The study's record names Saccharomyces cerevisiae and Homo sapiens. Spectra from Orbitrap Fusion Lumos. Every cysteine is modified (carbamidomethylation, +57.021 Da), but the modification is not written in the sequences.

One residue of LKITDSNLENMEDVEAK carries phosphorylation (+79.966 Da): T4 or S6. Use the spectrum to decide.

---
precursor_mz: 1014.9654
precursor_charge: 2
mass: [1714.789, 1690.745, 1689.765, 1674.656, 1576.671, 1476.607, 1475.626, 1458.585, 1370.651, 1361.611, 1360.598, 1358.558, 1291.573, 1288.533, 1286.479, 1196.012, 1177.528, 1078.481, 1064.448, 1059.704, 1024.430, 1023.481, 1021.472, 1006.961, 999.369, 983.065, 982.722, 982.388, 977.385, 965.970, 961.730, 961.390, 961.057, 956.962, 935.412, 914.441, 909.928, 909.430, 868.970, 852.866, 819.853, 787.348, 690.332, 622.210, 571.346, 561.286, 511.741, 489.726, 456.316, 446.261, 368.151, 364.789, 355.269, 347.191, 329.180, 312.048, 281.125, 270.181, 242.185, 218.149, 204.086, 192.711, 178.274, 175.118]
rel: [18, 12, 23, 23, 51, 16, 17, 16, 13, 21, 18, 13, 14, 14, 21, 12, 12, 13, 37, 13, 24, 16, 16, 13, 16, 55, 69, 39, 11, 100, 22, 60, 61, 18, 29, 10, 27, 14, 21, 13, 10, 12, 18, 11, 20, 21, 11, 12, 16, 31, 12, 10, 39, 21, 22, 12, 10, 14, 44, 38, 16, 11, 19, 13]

Modification at S6 explains b4 at 456.316, b5 at 571.346 and y12 at 1458.585; modification at T4 does not. With the modification at S6, the peptide reads LKITDS(+79.97)NLENMEDVEAK.

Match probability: 99%
Matched peaks: 218.149 y2, 242.185 b2, 329.180 y3-H2O, 347.191 y3, 355.269 b3, 446.261 y4, 456.316 b4, 561.286 y5, 571.346 b5, 690.332 y6, 909.430 y16-H3PO4++, 909.928 y16-H3PO4++ isotope, 935.412 y8, 965.970 p-H3PO4++, 1064.448 y9, 1177.528 y10, 1291.573 y11, 1360.598 y12-H3PO4, 1361.611 y12-H3PO4 isotope, 1370.651 b12-H3PO4, 1458.585 y12, 1475.626 y13-H3PO4, 1476.607 y13-H3PO4 isotope, 1576.671 y14-H3PO4, 1674.656 y14, 1689.765 y15-H3PO4, 1690.745 y15-H3PO4 isotope